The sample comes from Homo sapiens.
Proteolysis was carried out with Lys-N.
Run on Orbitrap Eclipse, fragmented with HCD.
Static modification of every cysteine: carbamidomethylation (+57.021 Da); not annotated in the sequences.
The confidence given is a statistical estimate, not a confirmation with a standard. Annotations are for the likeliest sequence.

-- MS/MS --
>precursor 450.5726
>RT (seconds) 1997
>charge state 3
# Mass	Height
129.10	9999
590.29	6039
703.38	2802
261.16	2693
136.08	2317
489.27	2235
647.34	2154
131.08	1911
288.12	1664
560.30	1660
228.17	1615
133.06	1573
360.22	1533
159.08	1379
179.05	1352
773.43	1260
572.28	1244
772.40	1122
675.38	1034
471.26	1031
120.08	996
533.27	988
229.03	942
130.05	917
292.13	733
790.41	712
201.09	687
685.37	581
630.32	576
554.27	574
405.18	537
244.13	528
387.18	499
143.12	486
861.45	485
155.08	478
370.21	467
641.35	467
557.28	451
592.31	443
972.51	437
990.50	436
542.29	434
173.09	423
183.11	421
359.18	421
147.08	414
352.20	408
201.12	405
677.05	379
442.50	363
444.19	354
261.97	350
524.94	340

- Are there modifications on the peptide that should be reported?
  No modification to report.

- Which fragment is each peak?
  133.06 [y1], 261.16 [y2], 131.08 [y2^2+], 360.22 [y3], 489.27 [y4], 560.30 [y5], 647.34 [y6], 370.21 [b4], 533.27 [b5], 590.29 [b6], 703.38 [b7], 352.20 [b7^2+], 790.41 [b8], 861.45 [b9], 244.13 [y2-NH3], 471.26 [y4-H2O], 542.29 [y5-H2O], 572.28 [b6-H2O], 685.37 [b7-H2O], 772.40 [b8-H2O], 675.38 [a7], 155.08 [internal-GP], 159.08 [internal-SA], 173.09 [internal-AE-CO], 183.11 [internal-LS-H2O], 201.09 [internal-AE], 201.12 [internal-LS], 228.17 [internal-VK], 288.12 [internal-SAE], 405.18 [internal-GPSY], 136.08 [Y immonium]

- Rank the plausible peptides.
  KGPSYGLSAEVKN
Probability: 0.99
Also possible: none in contention

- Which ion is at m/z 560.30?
  m/z 560.30 is assigned as y5, that is, the last 5 residues (AEVKN), charge 1+.